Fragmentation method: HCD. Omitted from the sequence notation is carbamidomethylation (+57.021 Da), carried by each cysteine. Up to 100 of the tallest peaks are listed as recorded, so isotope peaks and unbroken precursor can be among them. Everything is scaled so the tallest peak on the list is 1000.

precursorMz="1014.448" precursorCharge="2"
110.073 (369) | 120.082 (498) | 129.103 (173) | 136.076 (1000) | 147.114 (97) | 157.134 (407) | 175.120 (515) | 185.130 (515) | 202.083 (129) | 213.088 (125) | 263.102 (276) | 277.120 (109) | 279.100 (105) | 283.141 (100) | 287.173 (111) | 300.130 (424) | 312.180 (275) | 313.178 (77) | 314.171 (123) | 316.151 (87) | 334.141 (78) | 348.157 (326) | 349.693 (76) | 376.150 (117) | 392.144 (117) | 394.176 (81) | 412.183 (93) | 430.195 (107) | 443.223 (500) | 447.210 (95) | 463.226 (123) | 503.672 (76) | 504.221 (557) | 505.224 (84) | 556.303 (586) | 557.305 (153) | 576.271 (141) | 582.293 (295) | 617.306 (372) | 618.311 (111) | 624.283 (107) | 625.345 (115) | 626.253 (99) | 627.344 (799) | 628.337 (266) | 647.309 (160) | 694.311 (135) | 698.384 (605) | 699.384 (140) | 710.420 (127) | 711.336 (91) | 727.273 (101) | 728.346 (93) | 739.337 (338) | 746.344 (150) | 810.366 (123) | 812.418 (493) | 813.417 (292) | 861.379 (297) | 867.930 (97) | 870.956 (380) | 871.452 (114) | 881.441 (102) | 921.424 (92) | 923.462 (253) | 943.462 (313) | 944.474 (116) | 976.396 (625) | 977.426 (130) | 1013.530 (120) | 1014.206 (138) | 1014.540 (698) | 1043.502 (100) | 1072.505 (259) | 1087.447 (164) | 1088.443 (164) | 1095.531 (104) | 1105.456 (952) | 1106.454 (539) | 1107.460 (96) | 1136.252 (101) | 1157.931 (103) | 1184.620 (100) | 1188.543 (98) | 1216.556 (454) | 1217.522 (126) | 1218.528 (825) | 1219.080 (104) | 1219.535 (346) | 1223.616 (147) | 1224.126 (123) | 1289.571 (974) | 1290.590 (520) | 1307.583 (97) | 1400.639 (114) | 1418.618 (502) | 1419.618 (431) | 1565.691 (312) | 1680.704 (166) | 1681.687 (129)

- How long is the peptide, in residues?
  Number of residues: 18.

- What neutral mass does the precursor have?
  Taking the proton mass 1.00728 off the m/z and then multiplying by 2 gives 2026.881 Da.

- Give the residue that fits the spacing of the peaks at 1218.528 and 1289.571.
  Taking the difference yields 71.043, in agreement with alanine (A), residue mass 71.037.

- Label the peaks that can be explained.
  300.13: y3 +HSG; 504.22: y5 +GF; 617.31: y6 +L; 746.34: y7 +E; 861.38: y8 +D; 976.40: y9 +D; 1105.46: y10 +E; 1218.53: y11 +L; 1289.57: y12 +A; 1418.62: y13 +E; 1565.69: y14 +F; 1680.70: y15 +D; 185.13: b2 +AL; 463.23: b4 +YD; 739.34: b6 +FE; 810.37: b7 +A; 923.46: b8 +L; 728.35: y7-H2O; 1087.45: y10-H2O; 157.13: a2; 711.34: a6; 263.10: DF internal; 277.12: FE internal; 279.10: YD internal; 314.17: EAL internal; 348.16: FEA internal; 392.14: DFE internal; 110.07: immonium H; 120.08: immonium F; 136.08: immonium Y; 505.22: y5 isotope; 618.31: y6 isotope; 1088.44: y10-H2O isotope; 1106.45: y10 isotope; 1107.46: y10 2nd isotope; 1219.54: y11 isotope; 1419.62: y13 isotope

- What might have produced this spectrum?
  ALYDFEALEDDELGFHSG - secure, 99%

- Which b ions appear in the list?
  b2, b4, b6, b7 and b8.

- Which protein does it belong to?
  GRB2-related adapter protein 2 (GRAP2, O75791), residues 278 to 295.

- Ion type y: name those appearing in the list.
  y3, y5, y6, y7, y8, y9, y10, y11, y12, y13, y14 and y15.